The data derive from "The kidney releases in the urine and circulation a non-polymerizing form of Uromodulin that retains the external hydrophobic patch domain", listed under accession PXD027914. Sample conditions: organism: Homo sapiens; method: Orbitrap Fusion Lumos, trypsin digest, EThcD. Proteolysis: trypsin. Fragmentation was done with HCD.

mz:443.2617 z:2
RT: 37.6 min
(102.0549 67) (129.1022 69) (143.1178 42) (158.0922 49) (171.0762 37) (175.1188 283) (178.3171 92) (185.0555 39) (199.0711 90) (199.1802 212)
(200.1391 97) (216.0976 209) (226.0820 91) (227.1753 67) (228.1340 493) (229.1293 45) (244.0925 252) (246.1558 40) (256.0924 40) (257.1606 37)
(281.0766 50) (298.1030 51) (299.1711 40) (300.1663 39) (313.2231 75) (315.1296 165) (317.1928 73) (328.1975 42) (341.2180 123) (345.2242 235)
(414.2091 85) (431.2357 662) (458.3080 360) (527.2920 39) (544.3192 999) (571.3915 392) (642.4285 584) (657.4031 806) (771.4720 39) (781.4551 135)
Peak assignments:
ion	m/z
y1 +R	175.1188
y3 +AV	345.2242
y4 +I	458.3080
y5 +L	571.3915
y6 +A	642.4285
y7 +E	771.4720
b2 +NE	244.0925
b3 +A	315.1296
y1-NH3	158.0922
y2-NH3	257.1606
y3-NH3	328.1975
b2-H2O	226.0820
b3-NH3	298.1030
a2	216.0976
E immonium	102.0549
Match: NEALIAVR (99%)
Modified residues: none
Chemical formula: C38H68N12O12
Calculated mass: 884.5080 Da
Precursor error: +1.0 ppm
Intensity explained: 39%
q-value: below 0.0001